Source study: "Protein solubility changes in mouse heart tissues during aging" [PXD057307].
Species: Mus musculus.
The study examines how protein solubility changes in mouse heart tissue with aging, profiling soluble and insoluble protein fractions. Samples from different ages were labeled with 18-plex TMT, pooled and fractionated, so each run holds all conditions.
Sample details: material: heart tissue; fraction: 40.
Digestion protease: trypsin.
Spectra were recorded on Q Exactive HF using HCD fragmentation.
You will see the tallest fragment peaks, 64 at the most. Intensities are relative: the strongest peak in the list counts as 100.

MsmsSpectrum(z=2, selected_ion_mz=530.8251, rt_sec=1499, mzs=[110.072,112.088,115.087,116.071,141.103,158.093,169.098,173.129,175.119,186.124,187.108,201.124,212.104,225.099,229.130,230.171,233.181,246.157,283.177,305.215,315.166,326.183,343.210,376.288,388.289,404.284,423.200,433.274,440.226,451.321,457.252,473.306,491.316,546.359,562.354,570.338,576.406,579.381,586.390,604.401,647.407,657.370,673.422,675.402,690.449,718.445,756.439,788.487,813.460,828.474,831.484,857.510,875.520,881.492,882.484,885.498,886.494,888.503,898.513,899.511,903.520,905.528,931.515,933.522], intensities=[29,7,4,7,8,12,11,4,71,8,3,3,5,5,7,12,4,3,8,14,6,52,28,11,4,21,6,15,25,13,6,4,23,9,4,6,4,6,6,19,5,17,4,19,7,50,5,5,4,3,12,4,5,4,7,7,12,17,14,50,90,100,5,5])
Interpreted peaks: 175.12 -> y(1) +R; 246.16 -> y(2) +A; 343.21 -> y(3) +P; 457.25 -> y(4) +N; 229.13 -> y(4)++; 570.34 -> y(5) +L; 657.37 -> y(6) +S; 404.28 -> b(1) +[TMTpro]-V; 491.32 -> b(2) +S; 604.40 -> b(3) +L; 718.45 -> b(4) +N; 158.09 -> y(1)-NH3; 326.18 -> y(3)-NH3; 440.23 -> y(4)-NH3; 473.31 -> b(2)-H2O; 586.39 -> b(3)-H2O; 376.29 -> a(1); 576.41 -> a(3); 690.45 -> a(4); 315.17 -> int SLN; 112.09 -> imm(R-NH3); 305.22 -> tag ion
Suggested sequence: [TMTpro]-VSLNPAR
Posterior probability: 99%
Modified residues: a TMTpro tag on the N-terminus
Calculated mass: 1059.6361 Da
Precursor mass error: -0.5 ppm
Intensity explained: 42%
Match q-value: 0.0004
Precursor neutral mass: 1059.636 Da
Order not fixed by the main ion series: none